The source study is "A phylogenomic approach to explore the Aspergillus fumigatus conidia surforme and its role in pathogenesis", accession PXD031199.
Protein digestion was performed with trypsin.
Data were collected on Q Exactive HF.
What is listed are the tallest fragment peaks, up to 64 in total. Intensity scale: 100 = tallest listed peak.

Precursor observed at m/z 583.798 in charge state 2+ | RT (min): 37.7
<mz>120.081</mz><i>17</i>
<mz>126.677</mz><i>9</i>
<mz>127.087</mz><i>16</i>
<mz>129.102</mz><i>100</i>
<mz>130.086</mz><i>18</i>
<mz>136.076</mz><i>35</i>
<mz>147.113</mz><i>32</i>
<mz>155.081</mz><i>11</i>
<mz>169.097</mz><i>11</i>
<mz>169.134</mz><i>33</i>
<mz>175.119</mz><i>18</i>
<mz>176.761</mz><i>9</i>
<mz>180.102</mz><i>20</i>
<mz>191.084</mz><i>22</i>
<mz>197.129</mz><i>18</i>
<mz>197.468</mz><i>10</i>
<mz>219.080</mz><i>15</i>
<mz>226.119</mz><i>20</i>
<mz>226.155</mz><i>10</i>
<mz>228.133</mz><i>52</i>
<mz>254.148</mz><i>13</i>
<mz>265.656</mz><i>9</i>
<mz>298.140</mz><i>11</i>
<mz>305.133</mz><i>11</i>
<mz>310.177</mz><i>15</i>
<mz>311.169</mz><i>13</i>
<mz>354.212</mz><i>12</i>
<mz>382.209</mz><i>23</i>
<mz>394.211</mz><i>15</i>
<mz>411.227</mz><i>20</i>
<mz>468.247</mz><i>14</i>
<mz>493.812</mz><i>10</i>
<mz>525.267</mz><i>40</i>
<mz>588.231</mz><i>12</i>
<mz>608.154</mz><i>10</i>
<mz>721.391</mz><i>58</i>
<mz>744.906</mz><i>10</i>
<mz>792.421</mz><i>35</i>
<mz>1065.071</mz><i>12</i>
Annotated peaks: 129.102 (y1-H2O); 130.086 (y1-NH3); 136.076 (immonium Y); 147.113 (y1); 228.133 (b3); 254.148 (int(PVG)); 310.177 (y2); 311.169 (b4-CH4SO); 382.209 (b5-CH4SO); 411.227 (y3); 468.247 (y4); 525.267 (y5); 721.391 (y7); 792.421 (y8)
Interpretation: GGLM[+15.9949]APVGGTYK
Conf.: firm
Close rivals: -
PTMs: oxidation on M4 | Bonds covered: 8 of 11 | Neutral mass: 1165.581 Da | Residues the ladder does not order: G1-L3, P6-V7